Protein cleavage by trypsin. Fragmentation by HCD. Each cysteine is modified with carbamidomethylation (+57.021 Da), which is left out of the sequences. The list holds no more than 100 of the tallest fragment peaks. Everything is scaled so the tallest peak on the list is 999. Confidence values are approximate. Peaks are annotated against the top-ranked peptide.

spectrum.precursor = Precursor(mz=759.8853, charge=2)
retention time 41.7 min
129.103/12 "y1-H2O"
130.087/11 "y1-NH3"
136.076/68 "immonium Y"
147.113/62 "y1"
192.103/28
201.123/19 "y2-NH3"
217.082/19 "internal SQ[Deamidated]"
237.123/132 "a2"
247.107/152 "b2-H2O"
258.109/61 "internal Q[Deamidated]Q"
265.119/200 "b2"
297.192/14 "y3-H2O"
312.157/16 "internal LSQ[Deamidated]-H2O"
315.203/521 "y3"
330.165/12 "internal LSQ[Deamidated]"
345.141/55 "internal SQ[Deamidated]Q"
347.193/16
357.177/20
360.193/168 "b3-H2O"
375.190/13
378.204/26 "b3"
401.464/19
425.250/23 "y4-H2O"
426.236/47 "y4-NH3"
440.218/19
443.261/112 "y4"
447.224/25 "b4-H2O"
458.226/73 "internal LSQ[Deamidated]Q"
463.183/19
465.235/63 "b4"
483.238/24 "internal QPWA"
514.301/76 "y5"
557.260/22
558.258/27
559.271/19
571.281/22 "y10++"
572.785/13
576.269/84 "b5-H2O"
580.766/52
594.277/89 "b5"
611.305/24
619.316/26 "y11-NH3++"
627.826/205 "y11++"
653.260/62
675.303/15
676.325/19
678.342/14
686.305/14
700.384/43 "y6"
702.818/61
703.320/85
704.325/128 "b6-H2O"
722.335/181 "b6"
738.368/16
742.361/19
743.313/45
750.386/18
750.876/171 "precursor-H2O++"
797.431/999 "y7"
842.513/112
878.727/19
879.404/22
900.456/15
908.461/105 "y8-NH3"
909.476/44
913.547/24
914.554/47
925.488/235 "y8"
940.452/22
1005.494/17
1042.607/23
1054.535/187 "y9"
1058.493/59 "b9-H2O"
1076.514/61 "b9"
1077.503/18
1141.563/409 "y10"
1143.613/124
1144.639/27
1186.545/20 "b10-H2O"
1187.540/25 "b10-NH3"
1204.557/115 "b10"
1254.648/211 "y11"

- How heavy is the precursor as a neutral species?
  Result 1517.756 Da; calc: (m/z − 1.00728) × 2.

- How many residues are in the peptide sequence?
  13 amino acid residues.

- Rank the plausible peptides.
  YTLSQ[Deamidated]QPWAQPAK, 0.99

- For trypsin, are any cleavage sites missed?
  No, none.